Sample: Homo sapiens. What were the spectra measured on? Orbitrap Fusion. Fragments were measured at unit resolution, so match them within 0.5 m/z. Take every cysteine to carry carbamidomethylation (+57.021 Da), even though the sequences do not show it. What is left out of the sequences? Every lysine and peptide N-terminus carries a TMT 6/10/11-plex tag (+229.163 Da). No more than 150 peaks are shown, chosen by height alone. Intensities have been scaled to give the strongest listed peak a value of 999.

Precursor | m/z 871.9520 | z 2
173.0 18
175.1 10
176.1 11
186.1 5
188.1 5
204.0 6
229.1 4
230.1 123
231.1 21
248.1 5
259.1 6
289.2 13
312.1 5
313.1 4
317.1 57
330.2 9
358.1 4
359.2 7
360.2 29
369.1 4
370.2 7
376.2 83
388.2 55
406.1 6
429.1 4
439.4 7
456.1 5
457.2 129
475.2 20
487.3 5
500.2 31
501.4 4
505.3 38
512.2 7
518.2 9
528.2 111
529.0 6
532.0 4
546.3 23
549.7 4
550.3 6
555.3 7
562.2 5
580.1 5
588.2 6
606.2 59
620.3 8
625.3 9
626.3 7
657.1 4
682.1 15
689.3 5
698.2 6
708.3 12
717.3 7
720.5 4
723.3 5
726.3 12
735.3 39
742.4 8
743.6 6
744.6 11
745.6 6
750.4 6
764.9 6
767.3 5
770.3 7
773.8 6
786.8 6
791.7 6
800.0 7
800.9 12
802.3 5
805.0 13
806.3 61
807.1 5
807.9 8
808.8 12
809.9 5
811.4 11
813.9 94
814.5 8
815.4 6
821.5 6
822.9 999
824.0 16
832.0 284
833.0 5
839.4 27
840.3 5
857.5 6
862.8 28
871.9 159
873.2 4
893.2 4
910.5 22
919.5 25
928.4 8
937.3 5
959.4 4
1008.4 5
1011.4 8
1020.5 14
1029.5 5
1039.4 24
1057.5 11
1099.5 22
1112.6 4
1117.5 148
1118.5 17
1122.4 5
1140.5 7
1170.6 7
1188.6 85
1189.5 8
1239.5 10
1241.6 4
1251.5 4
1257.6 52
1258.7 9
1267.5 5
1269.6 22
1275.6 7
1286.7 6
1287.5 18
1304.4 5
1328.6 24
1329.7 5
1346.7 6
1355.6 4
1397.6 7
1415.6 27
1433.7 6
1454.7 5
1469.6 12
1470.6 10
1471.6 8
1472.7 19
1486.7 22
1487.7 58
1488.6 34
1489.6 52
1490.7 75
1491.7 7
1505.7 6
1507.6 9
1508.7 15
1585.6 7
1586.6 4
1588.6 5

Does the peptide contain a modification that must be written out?
Yes, the following: phosphorylation on S3.

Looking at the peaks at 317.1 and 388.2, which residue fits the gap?
Spacing 71.1 -> alanine (A), residue mass 71.0.

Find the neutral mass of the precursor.
The value is 1741.889 Da, the product of (m/z − 1.00728) and 2.

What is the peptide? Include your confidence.
SAS(+79.97)APTLAETEK
How sure: 0.95
Close rivals: SASAPT(+79.97)LAETEK (0.05)

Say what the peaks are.
b1 317.1
a2 360.2
y1 376.2
b2 388.2
b3-H3PO4 457.2
y2 505.3
b4-H3PO4 528.2
y3 606.2
b5-H3PO4 625.3
y4 735.3
precursor-H3PO4 2+ 822.9
b7-H3PO4 839.4
b7-H3PO4 isotope 840.3
precursor-H2O 2+ 862.8
b8-H3PO4 910.5
b9-H3PO4 1039.4
y8-H2O 1099.5
y8 1117.5
y8 isotope 1118.5
y9 1188.6
y9 isotope 1189.5
y10-H3PO4 1257.6
y10-H3PO4 isotope 1258.7
b11-H3PO4 1269.6
y11-H3PO4 1328.6
y11-H3PO4 isotope 1329.7

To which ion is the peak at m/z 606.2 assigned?
The peak at m/z 606.2 is y3: the last 3 residues (TEK), charge 1+.

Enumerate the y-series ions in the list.
y1, y2, y3, y4, y8 and y9.